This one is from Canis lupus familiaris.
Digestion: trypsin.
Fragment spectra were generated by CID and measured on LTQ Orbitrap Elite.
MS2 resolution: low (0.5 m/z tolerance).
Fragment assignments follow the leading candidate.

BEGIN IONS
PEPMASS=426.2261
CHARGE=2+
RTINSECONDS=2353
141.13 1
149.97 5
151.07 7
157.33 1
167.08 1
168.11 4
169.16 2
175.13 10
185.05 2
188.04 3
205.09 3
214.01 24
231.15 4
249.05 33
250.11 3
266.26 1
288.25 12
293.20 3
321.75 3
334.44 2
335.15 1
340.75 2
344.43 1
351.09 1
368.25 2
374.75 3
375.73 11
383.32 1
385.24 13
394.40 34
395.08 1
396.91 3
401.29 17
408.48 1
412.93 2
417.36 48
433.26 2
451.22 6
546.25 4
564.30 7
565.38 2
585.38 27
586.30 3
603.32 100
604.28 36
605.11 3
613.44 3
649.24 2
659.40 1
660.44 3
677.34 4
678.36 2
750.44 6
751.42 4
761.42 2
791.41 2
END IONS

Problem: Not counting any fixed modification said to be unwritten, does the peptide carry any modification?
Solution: Yes. To report: oxidation on M1.

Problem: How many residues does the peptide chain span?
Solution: It has 7 residues.

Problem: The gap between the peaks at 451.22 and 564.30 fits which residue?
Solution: Peak-to-peak difference 113.08; matches leucine or isoleucine (L/I), residue mass 113.08.

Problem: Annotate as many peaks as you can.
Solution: 175.13 is y_1+; 231.15 is b_2-H2O+; 249.05 is b_2+; 288.25 is y_2+; 401.29 is y_3+; 417.36 is precursor-H2O++; 451.22 is b_4+; 546.25 is b_5-H2O+; 564.30 is b_5+; 565.38 is b_5+ isotope; 585.38 is y_5-H2O+; 603.32 is y_5+; 604.28 is y_5+ isotope; 677.34 is b_6+; 678.36 is b_6+ isotope

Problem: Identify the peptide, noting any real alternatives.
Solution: M[Oxidation]TMAILR [good]

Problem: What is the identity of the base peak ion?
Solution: The signal at m/z 603.32 corresponds to y_5+, namely the last 5 residues (MAILR), charge 1+.

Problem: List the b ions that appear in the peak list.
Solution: b2, b4, b5 and b6.

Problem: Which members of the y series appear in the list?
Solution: y1, y2, y3 and y5.